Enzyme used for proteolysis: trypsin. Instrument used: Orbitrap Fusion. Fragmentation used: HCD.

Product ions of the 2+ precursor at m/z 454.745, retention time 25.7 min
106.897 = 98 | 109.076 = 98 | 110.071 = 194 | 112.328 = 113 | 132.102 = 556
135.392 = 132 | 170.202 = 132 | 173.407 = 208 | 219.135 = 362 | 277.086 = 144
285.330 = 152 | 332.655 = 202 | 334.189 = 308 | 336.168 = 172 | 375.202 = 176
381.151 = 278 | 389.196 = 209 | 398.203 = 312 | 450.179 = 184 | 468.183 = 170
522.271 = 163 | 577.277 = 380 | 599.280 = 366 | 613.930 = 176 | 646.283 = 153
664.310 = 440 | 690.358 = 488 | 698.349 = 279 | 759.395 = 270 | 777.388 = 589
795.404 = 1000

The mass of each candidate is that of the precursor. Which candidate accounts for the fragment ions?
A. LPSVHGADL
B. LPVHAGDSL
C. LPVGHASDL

Final answer: B, LPVHAGDSL.

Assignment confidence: 0.99
Labelled peaks: 132.102 y1 +L; 219.135 y2 +S; 599.280 y6; 698.349 y7 +V; 795.404 y8 +P; 398.203 y8^2; 690.358 b7; 777.388 b8 +S; 389.196 b8^2; 334.189 internal PVH; 381.151 internal HAGD; 577.277 internal PVHAGD; 110.071 imm H